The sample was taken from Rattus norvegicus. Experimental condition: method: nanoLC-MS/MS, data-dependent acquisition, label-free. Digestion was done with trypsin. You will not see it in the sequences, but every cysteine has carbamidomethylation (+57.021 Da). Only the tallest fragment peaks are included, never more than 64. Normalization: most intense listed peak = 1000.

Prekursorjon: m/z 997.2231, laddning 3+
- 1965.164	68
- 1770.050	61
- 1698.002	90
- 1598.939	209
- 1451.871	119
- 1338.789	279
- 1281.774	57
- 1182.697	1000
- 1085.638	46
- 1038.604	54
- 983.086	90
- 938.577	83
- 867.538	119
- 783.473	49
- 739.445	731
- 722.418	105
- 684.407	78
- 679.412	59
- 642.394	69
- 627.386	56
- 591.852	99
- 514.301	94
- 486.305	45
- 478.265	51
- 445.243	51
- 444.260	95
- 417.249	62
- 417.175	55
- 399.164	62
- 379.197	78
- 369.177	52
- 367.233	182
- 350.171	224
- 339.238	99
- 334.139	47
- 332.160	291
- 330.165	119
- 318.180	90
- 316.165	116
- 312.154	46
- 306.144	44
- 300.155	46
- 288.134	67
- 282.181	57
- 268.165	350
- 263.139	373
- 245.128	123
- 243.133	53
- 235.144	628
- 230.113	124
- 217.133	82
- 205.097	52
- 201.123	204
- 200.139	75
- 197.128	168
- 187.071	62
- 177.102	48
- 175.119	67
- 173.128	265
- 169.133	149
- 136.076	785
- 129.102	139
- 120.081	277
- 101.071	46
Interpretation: YVSLEGFTQPVAVFLGVPFAKPPLGSLR 0.99
PTMs: none
Mass error: -0.1 ppm
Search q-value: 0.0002
Observed mass: 2988.647 Da
Fragment annotation:
Imm-Q	101.071
Imm-F	120.081
Imm-Y	136.076
internal-PV-28	169.133
internal-SL-28	173.128
y1	175.119
internal-GF-28	177.102
internal-EG	187.071
internal-PV	197.128
internal-AK	200.139
internal-SL	201.123
internal-GF	205.097
internal-TQ	230.113
a2	235.144
internal-LE	243.133
b2-18	245.128
b2	263.139
internal-PVA	268.165
internal-GFT-18	288.134
internal-LEG	300.155
internal-GFT	306.144
internal-SLE-18	312.154
internal-PFA	316.165
internal-AVF	318.180
internal-SLE	330.165
b3-18	332.160
internal-EGF	334.139
b3	350.171
internal-PVAV	367.233
internal-VAVF	417.249
internal-PFAK	444.260
b4-18	445.243
internal-PVAVF	514.301
y11^2	591.852
internal-PVAVFL	627.386
y6	642.394
y7-17	722.418
y7	739.445
y8	867.538
y9	938.577
y19^2	983.086
y20-17^2	1038.604
y10	1085.638
y11	1182.697
y12	1281.774
y13	1338.789
y14	1451.871
y15	1598.939
y16	1698.002
y19	1965.164